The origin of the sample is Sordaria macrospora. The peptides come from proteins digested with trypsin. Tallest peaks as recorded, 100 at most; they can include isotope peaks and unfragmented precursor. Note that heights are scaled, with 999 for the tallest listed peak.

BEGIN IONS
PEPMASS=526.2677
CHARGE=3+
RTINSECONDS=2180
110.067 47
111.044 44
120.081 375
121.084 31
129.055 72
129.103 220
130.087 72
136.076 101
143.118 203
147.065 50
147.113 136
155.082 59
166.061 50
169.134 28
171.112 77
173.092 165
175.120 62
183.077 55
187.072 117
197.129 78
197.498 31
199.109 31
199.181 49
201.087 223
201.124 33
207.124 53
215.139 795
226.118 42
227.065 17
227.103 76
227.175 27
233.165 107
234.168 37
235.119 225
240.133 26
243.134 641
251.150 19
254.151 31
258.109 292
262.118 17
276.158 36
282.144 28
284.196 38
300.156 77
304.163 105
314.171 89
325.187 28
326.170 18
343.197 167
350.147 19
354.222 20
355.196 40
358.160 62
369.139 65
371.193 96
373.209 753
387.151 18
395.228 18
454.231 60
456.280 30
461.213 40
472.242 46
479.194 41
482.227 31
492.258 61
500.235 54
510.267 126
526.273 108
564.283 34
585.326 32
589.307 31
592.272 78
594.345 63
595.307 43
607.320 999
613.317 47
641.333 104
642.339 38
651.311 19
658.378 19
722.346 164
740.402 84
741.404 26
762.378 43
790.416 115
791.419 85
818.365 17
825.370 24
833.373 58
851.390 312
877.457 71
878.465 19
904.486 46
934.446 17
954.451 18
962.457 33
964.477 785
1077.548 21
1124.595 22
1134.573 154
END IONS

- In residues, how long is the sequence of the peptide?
  14 residues long.

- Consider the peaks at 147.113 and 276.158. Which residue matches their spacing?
  Taking the difference yields 129.045, in agreement with glutamate (E), residue mass 129.043.

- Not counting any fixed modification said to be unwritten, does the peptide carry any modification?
  No.

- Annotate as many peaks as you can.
  y1 +K 147.113, y2 +E 276.158, y3 +P 373.209, y4 +H 510.267, y5 +P 607.320, y5^2+ 304.163, y6 +D 722.346, y7 +E 851.390, y8 +L 964.477, y9 +I 1077.548, y10 +G 1134.573, b2 +LE 243.134, b3 +A 314.171, b5 +EG 500.235, b6 +I 613.317, y1-18 129.103, y1-17 130.087, y3-18 355.196, y4-18 492.258, y5-18 589.307, y7-18 833.373, b5-18 482.227, b6-18 595.307, a2 215.139, a5 472.242, a6 585.326, internal GI-28 143.118, internal GI 171.112, internal EA-28 173.092, internal EA-18 183.077, internal EG 187.072, internal PE-28 199.109, internal IL-28 199.181, internal EA 201.087, internal PH-28 207.124, internal PE 227.103, internal IL 227.175, internal PH 235.119, internal AEG 258.109, internal EGI-18 282.144, internal GIL 284.196, internal EGI 300.156, internal DPH 350.147, internal LED 358.160, internal AEGI 371.193, internal EAEG 387.151, internal PHPE 461.213

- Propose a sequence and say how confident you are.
  LEAEGILEDPHPEK - 99%

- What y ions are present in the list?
  y1, y2, y3, y4, y5, y6, y7, y8, y9 and y10.

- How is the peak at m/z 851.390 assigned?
  m/z 851.390 represents y7, namely the last 7 residues (EDPHPEK), charge 1+.

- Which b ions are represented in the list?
  b2, b3, b5 and b6.